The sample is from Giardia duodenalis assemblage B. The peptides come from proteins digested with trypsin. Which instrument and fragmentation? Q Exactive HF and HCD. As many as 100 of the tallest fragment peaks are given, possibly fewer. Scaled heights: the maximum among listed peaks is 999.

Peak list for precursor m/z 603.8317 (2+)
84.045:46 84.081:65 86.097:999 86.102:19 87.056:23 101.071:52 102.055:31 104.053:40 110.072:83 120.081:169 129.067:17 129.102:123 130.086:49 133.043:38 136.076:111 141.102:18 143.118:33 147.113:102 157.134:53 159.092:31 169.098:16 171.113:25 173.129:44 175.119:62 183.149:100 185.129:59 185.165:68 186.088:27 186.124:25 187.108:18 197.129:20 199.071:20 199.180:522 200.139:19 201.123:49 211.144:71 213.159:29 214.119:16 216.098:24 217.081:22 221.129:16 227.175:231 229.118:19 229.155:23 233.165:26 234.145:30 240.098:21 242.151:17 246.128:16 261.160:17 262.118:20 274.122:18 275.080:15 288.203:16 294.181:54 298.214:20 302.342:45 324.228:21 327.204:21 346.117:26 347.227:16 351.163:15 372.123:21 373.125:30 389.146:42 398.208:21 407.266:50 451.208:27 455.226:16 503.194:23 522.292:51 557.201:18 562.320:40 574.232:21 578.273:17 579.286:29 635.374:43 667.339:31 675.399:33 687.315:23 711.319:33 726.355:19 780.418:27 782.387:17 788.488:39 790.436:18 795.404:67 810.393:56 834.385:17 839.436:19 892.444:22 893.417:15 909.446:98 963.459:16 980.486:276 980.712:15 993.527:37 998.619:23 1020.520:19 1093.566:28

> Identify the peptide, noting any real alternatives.
LLANC[+57.0215]LDLFK 0.99

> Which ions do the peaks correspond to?
mz,ion
84.081,imm(K-NH3)
86.097,imm(L/I)
87.056,imm(N)
120.081,imm(F)
129.102,y1-H2O
130.086,y1-NH3
133.043,imm(C(cam))
147.113,y1
157.134,internal LA-CO
185.129,internal LA
186.088,internal AN
199.180,a2
201.123,internal LD-CO
227.175,b2
229.118,internal LD
233.165,internal LF-CO
246.128,internal C[+57.0215]L-CO
261.160,internal LF
274.122,internal C[+57.0215]L
275.080,internal NC[+57.0215]
294.181,y2
298.214,b3
346.117,internal ANC[+57.0215]
389.146,internal C[+57.0215]LD
398.208,y6++
407.266,y3
455.226,y7++
503.194,internal NC[+57.0215]LD
522.292,y4
635.374,y5
782.387,b7-H2O
795.404,y6
909.446,y7
963.459,y8-NH3
980.486,y8
1093.566,y9

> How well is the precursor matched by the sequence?
theoretical_mz=603.8312; error=+0.8 ppm.

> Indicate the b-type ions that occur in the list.
b2 and b3.

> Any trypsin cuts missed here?
None were missed.

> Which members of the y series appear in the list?
y1, y2, y3, y4, y5, y6, y7, y8 and y9.